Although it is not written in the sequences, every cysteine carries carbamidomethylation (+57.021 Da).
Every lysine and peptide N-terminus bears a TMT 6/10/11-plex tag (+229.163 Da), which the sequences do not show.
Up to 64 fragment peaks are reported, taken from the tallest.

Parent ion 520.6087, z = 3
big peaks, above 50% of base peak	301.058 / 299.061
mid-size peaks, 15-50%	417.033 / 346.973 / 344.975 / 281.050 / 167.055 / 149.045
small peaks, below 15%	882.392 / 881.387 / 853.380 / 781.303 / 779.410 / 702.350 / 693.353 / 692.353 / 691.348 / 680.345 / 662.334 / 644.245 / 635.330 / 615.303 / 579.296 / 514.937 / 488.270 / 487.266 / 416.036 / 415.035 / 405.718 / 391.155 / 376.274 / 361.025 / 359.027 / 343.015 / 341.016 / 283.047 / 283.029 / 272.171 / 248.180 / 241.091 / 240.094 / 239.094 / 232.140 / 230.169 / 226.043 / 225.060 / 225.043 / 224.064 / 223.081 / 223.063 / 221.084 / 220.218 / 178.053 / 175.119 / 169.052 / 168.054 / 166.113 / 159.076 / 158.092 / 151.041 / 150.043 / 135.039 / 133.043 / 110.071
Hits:
- YVEEGHGIDRR (90%)
Modifications: only the fixed ones
Elemental formula: C64[13C]4H107N20[15N]O21
Precursor error: -0.8 ppm
Share of listed intensity explained: 6%
Bond coverage: 3 of 10
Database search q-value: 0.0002
From protein: Tungsten ABC transporter substrate-binding protein (DQK91_04890, A0A6P1ZKL6)
Protein's organism: Oceanidesulfovibrio marinus
Measured neutral mass: 1558.804 Da
Order taken from the database: Y1-E4, G5-D9
Ion assignments:
| m/z | ion |
|---|---|
| 110.07 | immonium H |
| 175.12 | y1 |
| 166.11 | y2 2+ |
| 230.17 | intact tag |
| 693.35 | b10 2+ |
| 405.72 | y7 2+ |
| 514.94 | parent-NH3 3+ |
| 158.09 | y1-NH3 |
| 615.30 | b9 2+ |

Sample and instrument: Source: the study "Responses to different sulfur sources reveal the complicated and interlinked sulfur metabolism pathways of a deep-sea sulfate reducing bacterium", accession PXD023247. The origin of the sample is Oceanidesulfovibrio marinus. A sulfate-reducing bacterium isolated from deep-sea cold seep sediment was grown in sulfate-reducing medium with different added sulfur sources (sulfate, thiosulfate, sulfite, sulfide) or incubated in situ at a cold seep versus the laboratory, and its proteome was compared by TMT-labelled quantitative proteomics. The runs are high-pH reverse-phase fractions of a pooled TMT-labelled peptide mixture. The sample: run type: fraction series; strain: CS1; material: cells. The protease here was trypsin. Fragment spectra were generated by HCD and measured on Q Exactive Plus.